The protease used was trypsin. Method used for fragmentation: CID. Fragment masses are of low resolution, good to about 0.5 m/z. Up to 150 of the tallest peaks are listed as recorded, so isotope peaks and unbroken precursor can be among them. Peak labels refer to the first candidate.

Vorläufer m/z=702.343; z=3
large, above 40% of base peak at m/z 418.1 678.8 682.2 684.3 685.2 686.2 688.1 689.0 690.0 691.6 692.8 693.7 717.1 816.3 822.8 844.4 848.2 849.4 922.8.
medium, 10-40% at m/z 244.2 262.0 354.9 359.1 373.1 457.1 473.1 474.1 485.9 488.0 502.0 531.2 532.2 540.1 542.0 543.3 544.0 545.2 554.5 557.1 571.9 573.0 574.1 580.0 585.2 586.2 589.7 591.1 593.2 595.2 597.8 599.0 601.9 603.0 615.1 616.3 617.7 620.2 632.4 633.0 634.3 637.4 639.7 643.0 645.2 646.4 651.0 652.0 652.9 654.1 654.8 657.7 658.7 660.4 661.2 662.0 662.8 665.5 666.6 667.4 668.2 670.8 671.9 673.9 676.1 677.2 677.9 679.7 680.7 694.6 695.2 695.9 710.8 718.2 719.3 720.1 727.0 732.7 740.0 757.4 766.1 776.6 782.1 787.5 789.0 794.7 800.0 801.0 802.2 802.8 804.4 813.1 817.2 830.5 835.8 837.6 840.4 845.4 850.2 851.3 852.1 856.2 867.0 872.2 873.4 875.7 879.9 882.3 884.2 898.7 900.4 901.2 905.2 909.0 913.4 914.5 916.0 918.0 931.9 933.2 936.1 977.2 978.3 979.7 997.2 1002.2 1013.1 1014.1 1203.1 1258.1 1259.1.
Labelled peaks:
m/z 922.8: y(18)++ or b(18)++
m/z 844.4: b(16)++
m/z 822.8: y(16)++
m/z 816.3: y(7)+
m/z 418.1: y(4)+
m/z 717.1: y(6)+
m/z 666.6: y(12)++
m/z 645.2: b(13)++
m/z 661.2: b(7)+
m/z 531.2: y(5)+
m/z 817.2: y(7)+ M+1
m/z 718.2: y(6)+ M+1
m/z 262.0: y(2)+ or b(2)+
Suggested sequence: M(+15.99)NAEGAALQGSGWVWLGVDK, probable
Mods: oxidation on M1
Elemental formula: C93H141N25O29S
Monoisotopic mass: 2104.0048 Da
Share of listed intensity explained: 13%
Cleavages seen: 7 of 19
Neutral mass: 2104.007 Da